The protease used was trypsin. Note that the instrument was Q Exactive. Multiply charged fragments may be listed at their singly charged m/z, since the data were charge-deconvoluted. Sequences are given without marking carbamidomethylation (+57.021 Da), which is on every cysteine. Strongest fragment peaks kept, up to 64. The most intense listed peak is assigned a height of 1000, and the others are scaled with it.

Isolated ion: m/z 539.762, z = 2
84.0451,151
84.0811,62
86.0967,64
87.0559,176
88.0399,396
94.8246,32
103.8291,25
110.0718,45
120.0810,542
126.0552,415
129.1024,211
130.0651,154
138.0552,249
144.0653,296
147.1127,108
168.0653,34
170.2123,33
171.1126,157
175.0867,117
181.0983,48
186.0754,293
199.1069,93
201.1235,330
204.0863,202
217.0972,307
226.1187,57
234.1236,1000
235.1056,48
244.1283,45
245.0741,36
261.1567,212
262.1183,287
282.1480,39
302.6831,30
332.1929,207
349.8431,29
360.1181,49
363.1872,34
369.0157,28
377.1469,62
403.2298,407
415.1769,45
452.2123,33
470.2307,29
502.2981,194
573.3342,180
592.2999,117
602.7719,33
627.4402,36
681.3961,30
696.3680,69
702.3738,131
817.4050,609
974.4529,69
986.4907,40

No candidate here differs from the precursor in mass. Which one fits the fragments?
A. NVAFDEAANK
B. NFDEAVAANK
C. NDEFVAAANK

B (NFDEAVAANK). b and y ions with a match: 4 for A, 10 for B and 5 for C.

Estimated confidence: 99%
Marked peaks: imm. E-H2O at 84.0451, imm. K-NH3 at 84.0811, a1 at 87.0559, imm. D at 88.0399, imm. F at 120.0810, y1-H2O at 129.1024, y1 at 147.1127, internal-AV at 171.1126, a2 at 234.1236, y2-NH3 at 244.1283, y2 at 261.1567, b2 at 262.1183, y3 at 332.1929, b3-NH3 at 360.1181, b3 at 377.1469, y4 at 403.2298, y5 at 502.2981, y6 at 573.3342, y7 at 702.3738, y8 at 817.4050